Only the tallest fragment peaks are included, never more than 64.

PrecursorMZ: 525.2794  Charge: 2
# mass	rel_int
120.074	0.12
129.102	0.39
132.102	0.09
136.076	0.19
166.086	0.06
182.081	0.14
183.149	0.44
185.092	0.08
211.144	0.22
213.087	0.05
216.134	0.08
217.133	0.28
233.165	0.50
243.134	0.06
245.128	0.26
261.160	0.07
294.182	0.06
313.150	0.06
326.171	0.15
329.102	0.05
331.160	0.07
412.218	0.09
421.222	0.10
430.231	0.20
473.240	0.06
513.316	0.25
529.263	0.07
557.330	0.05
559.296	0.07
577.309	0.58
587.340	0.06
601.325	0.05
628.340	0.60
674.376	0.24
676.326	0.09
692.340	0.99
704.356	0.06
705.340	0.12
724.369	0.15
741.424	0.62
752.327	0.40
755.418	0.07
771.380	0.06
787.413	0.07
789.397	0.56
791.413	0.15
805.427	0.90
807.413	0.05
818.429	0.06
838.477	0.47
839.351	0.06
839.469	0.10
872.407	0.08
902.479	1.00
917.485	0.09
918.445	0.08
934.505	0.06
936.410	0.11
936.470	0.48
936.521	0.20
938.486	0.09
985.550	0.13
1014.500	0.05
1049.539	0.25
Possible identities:
#1 FPLDGVVRM[+15.9949] (confident, 99%)
Chemical formula: C47H76N12O13S | Calculated mass: 1048.5376 Da | Precursor mass error: +6.4 ppm | Share of listed intensity explained: 49% | Bond coverage: 5 of 8 | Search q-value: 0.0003 | Observed mass: 1048.544 Da | Stretches of unproven order: G5-V6, V7-M9
Peaks accounted for:
- 902.479: y8
- 692.340: y6
- 805.427: y7
- 741.424: y7-CH4SO
- 628.340: y6-CH4SO
- 577.309: y5
- 838.477: y8-CH4SO
- 217.133: a2
- 245.128: b2
- 1049.539: precursor
- 513.316: y5-CH4SO
- 326.171: internal PLD
- 421.222: y3
- 787.413: y7-H2O
- 473.240: b4

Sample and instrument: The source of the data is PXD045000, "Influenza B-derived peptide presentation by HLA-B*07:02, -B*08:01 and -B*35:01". Origin (species): Homo sapiens. No protease step here; the peptides were measured undigested. Tandem mass spectra were obtained on Q Exactive.